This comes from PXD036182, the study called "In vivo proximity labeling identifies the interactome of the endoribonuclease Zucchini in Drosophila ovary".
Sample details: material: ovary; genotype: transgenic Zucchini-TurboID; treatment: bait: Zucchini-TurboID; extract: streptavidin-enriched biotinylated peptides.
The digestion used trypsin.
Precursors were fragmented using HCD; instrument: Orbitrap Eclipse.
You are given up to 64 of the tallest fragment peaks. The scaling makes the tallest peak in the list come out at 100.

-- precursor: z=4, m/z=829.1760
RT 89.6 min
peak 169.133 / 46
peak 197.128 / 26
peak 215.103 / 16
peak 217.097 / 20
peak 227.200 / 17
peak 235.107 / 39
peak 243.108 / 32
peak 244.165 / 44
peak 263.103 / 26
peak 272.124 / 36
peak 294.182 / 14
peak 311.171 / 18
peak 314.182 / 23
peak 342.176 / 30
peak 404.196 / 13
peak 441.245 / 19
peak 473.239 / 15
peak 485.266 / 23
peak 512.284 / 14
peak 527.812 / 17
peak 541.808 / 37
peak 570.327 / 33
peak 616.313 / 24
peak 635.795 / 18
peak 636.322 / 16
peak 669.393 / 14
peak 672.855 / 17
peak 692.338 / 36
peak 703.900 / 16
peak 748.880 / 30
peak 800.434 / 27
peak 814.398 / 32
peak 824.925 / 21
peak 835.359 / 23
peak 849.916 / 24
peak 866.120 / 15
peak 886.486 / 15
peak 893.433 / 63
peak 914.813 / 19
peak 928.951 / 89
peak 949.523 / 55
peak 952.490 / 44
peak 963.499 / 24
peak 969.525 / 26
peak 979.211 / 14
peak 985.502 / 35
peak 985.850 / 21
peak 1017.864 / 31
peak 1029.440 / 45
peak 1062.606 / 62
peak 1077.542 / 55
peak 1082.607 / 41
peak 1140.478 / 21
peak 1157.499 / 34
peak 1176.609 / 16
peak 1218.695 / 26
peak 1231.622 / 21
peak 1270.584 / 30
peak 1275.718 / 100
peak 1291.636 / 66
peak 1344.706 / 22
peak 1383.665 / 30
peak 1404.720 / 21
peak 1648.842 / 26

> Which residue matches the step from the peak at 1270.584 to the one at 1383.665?
The gap comes to 113.081. The residue that fits is leucine or isoleucine (L/I), residue mass 113.084.

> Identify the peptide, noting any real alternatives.
1. FDPVNFVRQGALIASAMILIQH(+57.02)TDQSC(+57.02)PK [highly likely]

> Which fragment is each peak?
169.133 internal-PV-CO
197.128 internal-PV
235.107 a2
244.165 y2
263.103 b2
311.171 internal-PVN
404.196 y3
616.313 b11^2+
635.795 y10^2+
672.855 b12^2+
692.338 y11^2+
748.880 y12^2+
814.398 y13^2+
824.925 parent-NH3^4+
835.359 y7
849.916 y14^2+
893.433 y15^2+
928.951 y16^2+
952.490 y25^3+
985.502 y17^2+
1017.864 y27^3+
1029.440 y8
1140.478 y9-NH3
1157.499 y9
1231.622 b11
1270.584 y10
1344.706 b12
1383.665 y11

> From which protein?
26S proteasome non-ATPase regulatory subunit 1 (Rpn2, Q9V3P6), residues 693 to 721.

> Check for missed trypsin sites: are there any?
1 (after R8).

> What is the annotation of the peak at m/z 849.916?
The ion y14^2+ accounts for m/z 849.916: the last 14 residues (AMILIQHTDQSCPK), charge 2+.

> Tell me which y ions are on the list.
y2, y3, y7, y8, y9, y10, y11, y12, y13, y14, y15, y16, y17, y25 and y27.